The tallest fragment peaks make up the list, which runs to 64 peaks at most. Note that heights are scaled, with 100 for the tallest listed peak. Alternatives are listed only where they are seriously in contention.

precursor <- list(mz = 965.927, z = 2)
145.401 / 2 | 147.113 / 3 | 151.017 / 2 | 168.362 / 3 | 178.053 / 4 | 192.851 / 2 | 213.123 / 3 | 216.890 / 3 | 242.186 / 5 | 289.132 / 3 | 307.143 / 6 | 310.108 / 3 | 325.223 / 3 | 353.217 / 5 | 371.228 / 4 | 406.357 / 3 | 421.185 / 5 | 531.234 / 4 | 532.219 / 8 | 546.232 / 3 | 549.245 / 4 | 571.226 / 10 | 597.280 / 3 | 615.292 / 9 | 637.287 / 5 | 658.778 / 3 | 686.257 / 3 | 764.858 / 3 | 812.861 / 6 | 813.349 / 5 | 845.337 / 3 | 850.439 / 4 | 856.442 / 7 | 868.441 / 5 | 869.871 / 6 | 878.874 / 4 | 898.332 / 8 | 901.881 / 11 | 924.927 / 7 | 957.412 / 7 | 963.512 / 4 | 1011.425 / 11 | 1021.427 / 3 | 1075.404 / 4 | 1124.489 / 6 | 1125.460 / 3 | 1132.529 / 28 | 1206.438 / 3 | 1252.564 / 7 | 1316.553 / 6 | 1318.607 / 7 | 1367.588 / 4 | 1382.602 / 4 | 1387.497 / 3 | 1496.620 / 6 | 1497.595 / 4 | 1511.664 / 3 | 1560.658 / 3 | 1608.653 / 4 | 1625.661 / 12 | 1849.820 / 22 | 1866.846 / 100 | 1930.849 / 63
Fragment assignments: 147.113 [y1 +K] | 307.143 [y2 +C[+57.0215]] | 421.185 [y3 +N] | 549.245 [y4 +Q] | 686.257 [y5 +D[+21.9819]] | 1075.404 [y8 +IM[+15.9949]E] | 1316.553 [y10 +QI] | 658.778 [y10++] | 845.337 [y13++ +EED] | 901.881 [y14++ +L] | 242.186 [b2 +KL] | 371.228 [b3 +E] | 615.292 [b5 +ED] | 856.442 [b7 +QI] | 1382.602 [b11] | 812.861 [b13++ +QN] | 289.132 [y2-H2O] | 531.234 [y4-H2O] | 532.219 [y4-NH3] | 898.332 [y7-CH4SO] | 1252.564 [y10-CH4SO] | 1367.588 [y11-CH4SO] | 1496.620 [y12-CH4SO] | 1625.661 [y13-CH4SO] | 353.217 [b3-H2O] | 597.280 [b5-H2O] | 1318.607 [b11-CH4SO] | 957.412 [precursor-NH3++] | 1930.849 [precursor]
Candidate peptides:
1) KLEEDQIIM[+15.9949]EDQNC[+57.0215]K with a sodium ion in place of a proton (+21.982 Da); the site is not settled (confidence 90%)
Organism: Rattus norvegicus; Measured neutral mass: 1929.839 Da

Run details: Species sampled: Rattus norvegicus. Sample details: material: bone marrow mesenchymal stem cells (lysate); pull-down: IgG control; extract: immunoprecipitate. Proteins were subjected to digestion with trypsin. MS/MS acquired on Q Exactive. The peak lists were processed by MaxQuant, which moves fragments of known charge to their 1+ m/z.